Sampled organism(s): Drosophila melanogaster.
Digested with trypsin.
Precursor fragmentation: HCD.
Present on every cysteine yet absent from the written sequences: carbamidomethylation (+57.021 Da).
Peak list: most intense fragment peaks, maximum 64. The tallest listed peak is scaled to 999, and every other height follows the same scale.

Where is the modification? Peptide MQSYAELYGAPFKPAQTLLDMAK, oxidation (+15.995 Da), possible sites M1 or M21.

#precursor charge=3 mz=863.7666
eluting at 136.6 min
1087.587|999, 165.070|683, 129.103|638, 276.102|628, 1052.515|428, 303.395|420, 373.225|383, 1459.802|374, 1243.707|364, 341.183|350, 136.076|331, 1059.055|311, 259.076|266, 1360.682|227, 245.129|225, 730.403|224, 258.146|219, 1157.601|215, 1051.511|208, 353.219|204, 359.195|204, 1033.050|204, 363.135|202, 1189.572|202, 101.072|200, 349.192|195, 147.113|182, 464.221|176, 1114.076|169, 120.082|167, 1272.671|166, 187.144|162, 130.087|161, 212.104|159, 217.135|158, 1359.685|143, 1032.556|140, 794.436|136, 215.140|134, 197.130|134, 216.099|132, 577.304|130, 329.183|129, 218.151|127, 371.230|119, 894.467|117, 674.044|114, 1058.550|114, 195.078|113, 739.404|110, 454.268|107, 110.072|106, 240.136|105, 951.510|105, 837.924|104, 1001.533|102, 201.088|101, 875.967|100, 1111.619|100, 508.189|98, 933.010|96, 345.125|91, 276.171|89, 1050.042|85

Judged by b2 at 276.102, y10 at 1087.587 and y13 at 1459.802, the fit is to M1 and not to M21. M(+15.99)QSYAELYGAPFKPAQTLLDMAK, with M1 as the site.

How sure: 0.99
Ion assignments:
ion	m/z
y10	1087.587
y1-H2O	129.103
b2	276.102
internal PFK	373.225
y13	1459.802
Y immonium	136.076
b2-NH3	259.076
y13++	730.403
y21++	1157.601
y19++ 13C	1033.050
b3	363.135
Q immonium	101.072
y3	349.192
y1	147.113
y4	464.221
y20++	1114.076
F immonium	120.082
y1-NH3	130.087
b2-CH4SO	212.104
y19++	1032.556
y15++	794.436
y5	577.304
y2	218.151
y16++	875.967
b4-H2O	508.189
b3-H2O	345.125